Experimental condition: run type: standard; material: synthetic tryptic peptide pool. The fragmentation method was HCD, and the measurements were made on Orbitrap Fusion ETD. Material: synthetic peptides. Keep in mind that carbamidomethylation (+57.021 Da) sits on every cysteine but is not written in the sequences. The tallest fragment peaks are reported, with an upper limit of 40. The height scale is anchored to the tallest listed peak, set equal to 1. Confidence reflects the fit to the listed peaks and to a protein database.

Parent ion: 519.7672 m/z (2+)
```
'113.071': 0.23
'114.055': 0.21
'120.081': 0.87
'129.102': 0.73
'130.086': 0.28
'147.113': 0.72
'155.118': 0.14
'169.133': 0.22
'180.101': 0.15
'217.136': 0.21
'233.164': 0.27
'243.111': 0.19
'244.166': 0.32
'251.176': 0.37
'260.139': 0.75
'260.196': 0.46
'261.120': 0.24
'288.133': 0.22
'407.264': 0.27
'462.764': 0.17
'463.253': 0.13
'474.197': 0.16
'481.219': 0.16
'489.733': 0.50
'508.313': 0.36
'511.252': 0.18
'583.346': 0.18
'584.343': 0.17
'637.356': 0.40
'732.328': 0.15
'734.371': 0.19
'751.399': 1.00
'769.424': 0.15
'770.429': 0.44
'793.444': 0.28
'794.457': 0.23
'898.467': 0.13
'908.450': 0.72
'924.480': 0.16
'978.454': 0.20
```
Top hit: (+26)-NFNETFLK [0.85]
Modified residues: an acetaldehyde adduct on the N-terminus | Calculated monoisotopic mass: 1037.5182 Da | Bond coverage: 7 of 7 | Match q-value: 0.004
Annotation: a1+ at 113.071 | F immonium at 120.081 | y1-H2O+ at 129.102 | y1-NH3+ at 130.086 | y1+ at 147.113 | a2+ at 260.139 | y2+ at 260.196 | b2+ at 288.133 | y3+ at 407.264 | y4+ at 508.313 | prec-NH3++ at 511.252 | y5+ at 637.356 | y6-NH3+ at 734.371 | y6+ at 751.399 | y7+ at 898.467